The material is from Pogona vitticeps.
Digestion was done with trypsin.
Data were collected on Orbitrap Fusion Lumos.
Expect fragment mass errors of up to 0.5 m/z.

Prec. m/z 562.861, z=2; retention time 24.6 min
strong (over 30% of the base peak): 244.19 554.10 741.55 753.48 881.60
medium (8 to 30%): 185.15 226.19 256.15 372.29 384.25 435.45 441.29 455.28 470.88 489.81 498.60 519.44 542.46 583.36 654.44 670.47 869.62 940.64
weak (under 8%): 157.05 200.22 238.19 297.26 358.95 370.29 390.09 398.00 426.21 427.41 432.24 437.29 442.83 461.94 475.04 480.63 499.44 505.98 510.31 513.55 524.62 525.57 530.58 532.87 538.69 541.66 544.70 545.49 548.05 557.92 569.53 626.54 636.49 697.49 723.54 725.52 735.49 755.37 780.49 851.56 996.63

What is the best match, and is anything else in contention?
SPAKAKAVKPK
Chance of being right: 99%

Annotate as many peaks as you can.
554.10 is p-H2O^2, 244.19 is y2, 881.60 is b9, 753.48 is b8, 741.55 is y7, 519.44 is y10^2, 869.62 is y8, 940.64 is y9, 670.47 is y6, 470.88 is y9^2, 455.28 is b5, 542.46 is y5, 654.44 is b7, 489.81 is b10^2, 226.19 is y2-H2O, 435.45 is y8^2, 384.25 is b4, 441.29 is b9^2, 372.29 is y3, 583.36 is b6, 256.15 is b3, 185.15 is b2, 157.05 is a2, 723.54 is y7-H2O, 238.19 is b3-H2O, 636.49 is b7-H2O, 437.29 is b5-H2O, 735.49 is b8-H2O, 851.56 is y8-H2O, 725.52 is a8

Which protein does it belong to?
Histone H1.4 (H1-4, A0A6J0T843), residues 183 to 193.

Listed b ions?
b2, b3, b4, b5, b6, b7, b8, b9 and b10.

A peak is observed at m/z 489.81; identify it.
The annotation at m/z 489.81 is b10^2, which stands for the first 10 residues (SPAKAKAVKP), charge 2+.

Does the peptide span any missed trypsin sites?
Count: 2. Location: after K4 and K6.